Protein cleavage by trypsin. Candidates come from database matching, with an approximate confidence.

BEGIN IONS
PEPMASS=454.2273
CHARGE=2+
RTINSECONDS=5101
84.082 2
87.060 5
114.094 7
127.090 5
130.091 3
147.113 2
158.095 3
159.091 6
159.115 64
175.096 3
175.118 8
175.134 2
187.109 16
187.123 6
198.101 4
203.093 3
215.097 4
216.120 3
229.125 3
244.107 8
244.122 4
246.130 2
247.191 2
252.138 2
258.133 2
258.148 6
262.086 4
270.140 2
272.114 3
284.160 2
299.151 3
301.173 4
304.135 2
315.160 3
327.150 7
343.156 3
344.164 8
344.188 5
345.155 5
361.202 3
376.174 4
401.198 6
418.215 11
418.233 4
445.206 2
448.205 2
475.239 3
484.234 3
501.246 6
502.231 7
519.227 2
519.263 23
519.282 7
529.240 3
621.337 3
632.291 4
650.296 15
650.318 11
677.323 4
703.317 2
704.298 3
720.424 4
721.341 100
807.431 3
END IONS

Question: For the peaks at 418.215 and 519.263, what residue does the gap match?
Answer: The spacing comes out at 101.048. That corresponds to threonine (T), residue mass 101.048.

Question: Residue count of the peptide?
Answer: 8 residues.

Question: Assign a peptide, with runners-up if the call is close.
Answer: SVAMTGWR
Est. probability: 99%

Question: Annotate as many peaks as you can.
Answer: 158.095 y1-NH3, 159.091 imm W, 159.115 a2, 175.118 y1, 187.109 b2, 244.107 int GW, 258.148 b3, 345.155 int TGW, 361.202 y2, 401.198 y3-NH3, 418.215 y3, 519.263 y4, 529.240 b6-H2O, 632.291 y5-H2O, 650.318 y5, 721.341 y6

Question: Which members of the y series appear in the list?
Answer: y1, y2, y3, y4, y5 and y6.

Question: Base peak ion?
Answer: mz=721.341; ion=y6; description=the last 6 residues (AMTGWR), charge 1+